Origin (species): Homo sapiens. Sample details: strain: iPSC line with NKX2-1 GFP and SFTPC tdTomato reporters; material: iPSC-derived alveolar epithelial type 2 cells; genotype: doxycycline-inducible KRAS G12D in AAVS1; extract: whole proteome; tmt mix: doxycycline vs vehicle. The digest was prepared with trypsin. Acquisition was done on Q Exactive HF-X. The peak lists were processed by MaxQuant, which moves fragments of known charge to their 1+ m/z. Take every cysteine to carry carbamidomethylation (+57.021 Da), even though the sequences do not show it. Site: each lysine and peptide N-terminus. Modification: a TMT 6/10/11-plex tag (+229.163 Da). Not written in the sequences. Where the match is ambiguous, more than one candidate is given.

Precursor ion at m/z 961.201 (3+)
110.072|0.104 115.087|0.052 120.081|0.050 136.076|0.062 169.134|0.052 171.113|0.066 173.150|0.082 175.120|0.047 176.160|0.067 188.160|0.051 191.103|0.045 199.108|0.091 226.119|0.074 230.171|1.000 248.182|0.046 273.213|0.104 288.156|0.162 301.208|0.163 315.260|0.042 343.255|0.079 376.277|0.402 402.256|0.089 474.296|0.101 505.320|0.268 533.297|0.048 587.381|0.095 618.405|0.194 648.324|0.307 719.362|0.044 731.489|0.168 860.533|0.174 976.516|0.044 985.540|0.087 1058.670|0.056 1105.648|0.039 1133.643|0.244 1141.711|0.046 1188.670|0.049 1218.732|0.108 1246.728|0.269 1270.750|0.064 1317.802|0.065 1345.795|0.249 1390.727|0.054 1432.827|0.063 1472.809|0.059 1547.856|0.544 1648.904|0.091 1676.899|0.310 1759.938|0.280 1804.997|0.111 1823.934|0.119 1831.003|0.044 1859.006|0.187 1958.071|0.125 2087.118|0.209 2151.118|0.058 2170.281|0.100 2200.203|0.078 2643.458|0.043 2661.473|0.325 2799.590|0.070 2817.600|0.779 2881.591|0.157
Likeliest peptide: ATMDAGKLVSDEM[Oxidation]VVELIEK
Confidence: firm
Alternatives: -
PTMs: oxidation on M13; Calculated mass: 2880.5797 Da; Matched intensity: 69%; Bonds covered: 17 of 19; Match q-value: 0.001; Protein: Adenylate kinase 2, mitochondrial (AK2, P54819); Location: 66-85; Taxon: Homo sapiens; Observed mass: 2880.581 Da; Stretches of unproven order: G6-K7
Peak annotations:
- whole tag, 230.171
- a1, 273.213
- b1, 301.208
- y1, 376.277
- b2, 402.256
- y2, 505.320
- b3, 533.297
- y3, 618.405
- b4, 648.324
- b5, 719.362
- y4, 731.489
- y5, 860.533
- y7, 1058.670
- a7, 1105.648
- b7, 1133.643
- y8-CH4SO, 1141.711
- y8-NH3, 1188.670
- a8, 1218.732
- b8, 1246.728
- y9-CH4SO, 1270.750
- a9, 1317.802
- b9, 1345.795
- b10, 1432.827
- y11-CH4SO, 1472.809
- b11, 1547.856
- a12, 1648.904
- b12, 1676.899
- b13-CH4SO, 1759.938
- b13, 1823.934
- b14-CH4SO, 1859.006
- b15-CH4SO, 1958.071
- b16-CH4SO, 2087.118
- b16, 2151.118
- y16-CH4SO, 2170.281
- b17-CH4SO, 2200.203
- parent, 2881.591